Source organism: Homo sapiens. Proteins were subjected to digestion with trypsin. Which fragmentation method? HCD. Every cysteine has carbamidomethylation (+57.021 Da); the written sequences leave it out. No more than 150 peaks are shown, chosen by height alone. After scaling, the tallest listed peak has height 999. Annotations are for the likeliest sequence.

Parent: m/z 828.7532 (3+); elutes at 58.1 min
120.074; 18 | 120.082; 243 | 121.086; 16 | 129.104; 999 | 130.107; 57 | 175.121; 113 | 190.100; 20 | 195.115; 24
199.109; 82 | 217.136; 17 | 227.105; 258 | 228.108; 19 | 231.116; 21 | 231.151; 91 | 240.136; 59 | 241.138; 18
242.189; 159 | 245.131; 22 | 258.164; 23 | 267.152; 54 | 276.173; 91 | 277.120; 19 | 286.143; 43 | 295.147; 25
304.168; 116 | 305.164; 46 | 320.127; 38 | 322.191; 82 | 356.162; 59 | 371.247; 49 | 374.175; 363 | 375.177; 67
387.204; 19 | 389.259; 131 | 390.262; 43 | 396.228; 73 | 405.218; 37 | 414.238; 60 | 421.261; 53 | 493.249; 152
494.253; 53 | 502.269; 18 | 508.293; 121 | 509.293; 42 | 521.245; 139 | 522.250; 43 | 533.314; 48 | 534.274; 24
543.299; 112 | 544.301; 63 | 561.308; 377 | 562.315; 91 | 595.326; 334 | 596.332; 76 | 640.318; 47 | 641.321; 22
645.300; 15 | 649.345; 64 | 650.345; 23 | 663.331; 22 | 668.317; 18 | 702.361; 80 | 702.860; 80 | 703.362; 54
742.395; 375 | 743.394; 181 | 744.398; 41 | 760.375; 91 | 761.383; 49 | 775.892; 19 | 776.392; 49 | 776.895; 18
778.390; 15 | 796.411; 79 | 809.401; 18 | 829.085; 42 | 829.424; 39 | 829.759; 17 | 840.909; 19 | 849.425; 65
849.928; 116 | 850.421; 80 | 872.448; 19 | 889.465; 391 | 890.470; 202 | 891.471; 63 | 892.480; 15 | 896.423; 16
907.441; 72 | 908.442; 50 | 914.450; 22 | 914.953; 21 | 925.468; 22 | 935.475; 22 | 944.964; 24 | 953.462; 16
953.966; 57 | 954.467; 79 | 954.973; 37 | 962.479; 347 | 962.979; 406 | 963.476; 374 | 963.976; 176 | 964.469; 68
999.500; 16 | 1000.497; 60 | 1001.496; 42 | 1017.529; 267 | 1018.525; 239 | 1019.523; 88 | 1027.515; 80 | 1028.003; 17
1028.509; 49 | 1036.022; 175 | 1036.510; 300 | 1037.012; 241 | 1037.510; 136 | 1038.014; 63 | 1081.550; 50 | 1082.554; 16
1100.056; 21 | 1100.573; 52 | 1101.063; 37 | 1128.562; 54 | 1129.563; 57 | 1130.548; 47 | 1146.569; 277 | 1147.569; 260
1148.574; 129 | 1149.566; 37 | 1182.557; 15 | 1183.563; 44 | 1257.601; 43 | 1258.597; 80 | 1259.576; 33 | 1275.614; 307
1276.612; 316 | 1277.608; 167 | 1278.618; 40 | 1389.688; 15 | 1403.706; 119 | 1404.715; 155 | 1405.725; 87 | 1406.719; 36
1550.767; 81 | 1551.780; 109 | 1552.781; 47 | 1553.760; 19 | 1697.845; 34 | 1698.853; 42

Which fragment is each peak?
[(120.08, "immonium F"), (121.09, "immonium F M+1"), (175.12, "y1"), (199.11, "b4-NH3++"), (217.14, "int(FP-CO)"), (227.11, "int(PE)"), (228.11, "int(PE) M+1"), (242.19, "int(IK)"), (245.13, "int(FP)"), (267.15, "int(FF-CO)"), (276.17, "int(KF)"), (277.12, "int(EF)"), (286.14, "b3"), (295.15, "int(FF)"), (305.16, "y2-NH3"), (322.19, "y2"), (356.16, "int(FPE-H2O)"), (374.18, "int(FPE)"), (375.18, "int(FPE) M+1"), (387.20, "int(FKE-H2O)"), (389.26, "int(IKF)"), (390.26, "int(IKF) M+1"), (396.23, "b4-H2O"), (405.22, "int(FKE)"), (414.24, "b4"), (421.26, "y3"), (502.27, "int(KFPE)"), (508.29, "y4"), (509.29, "y4 M+1"), (521.25, "int(FPEF)"), (522.25, "int(FPEF) M+1"), (533.31, "a5"), (543.30, "b5-H2O"), (544.30, "b5-H2O M+1"), (561.31, "b5"), (562.32, "b5 M+1"), (595.33, "y5"), (596.33, "y5 M+1"), (649.35, "int(PEFFK)"), (650.35, "int(PEFFK) M+1"), (702.36, "y11++"), (702.86, "y11++ M+1"), (703.36, "y11++ M+2"), (742.40, "y6"), (743.39, "y6 M+1"), (744.40, "y6 M+2"), (775.89, "y12++"), (778.39, "int(PEFFKE)"), (840.91, "y13-NH3++"), (849.43, "y13++"), (849.93, "y13++ M+1"), (872.45, "y7-NH3"), (889.47, "y7"), (890.47, "y7 M+1"), (891.47, "y7 M+2"), (892.48, "y7 M+3"), (953.46, "y15-H2O++"), (953.97, "y15-NH3++"), (954.47, "y15-NH3++ M+1"), (954.97, "y15-NH3++ M+2"), (962.48, "y15++"), (962.98, "y15++ M+1"), (963.48, "y15++ M+2"), (963.98, "y15++ M+3"), (1000.50, "y8-NH3"), (1001.50, "y8-NH3 M+1"), (1017.53, "y8"), (1018.53, "y8 M+1"), (1019.52, "y8 M+2"), (1036.02, "y16++"), (1081.55, "b9"), (1082.55, "b9 M+1"), (1100.06, "y17++"), (1128.56, "y9-H2O"), (1129.56, "y9-H2O M+1"), (1146.57, "y9"), (1147.57, "y9 M+1"), (1148.57, "y9 M+2"), (1257.60, "y10-H2O"), (1258.60, "y10-NH3"), (1275.61, "y10"), (1276.61, "y10 M+1"), (1277.61, "y10 M+2"), (1278.62, "y10 M+3"), (1403.71, "y11"), (1404.72, "y11 M+1"), (1405.73, "y11 M+2"), (1406.72, "y11 M+3"), (1550.77, "y12"), (1551.78, "y12 M+1"), (1552.78, "y12 M+2"), (1697.85, "y13"), (1698.85, "y13 M+1")]

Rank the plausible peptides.
GDIKFPEFFKEEQFFSSVFR 99%

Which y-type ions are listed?
y1, y2, y3, y4, y5, y6, y7, y8, y9, y10, y11, y12, y13, y15, y16 and y17.

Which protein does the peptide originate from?
tRNA wybutosine-synthesizing protein 5 (TYW5, A2RUC4), residues 130 to 149.

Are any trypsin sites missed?
2 (after K4 and K10).

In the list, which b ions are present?
b3, b4, b5 and b9.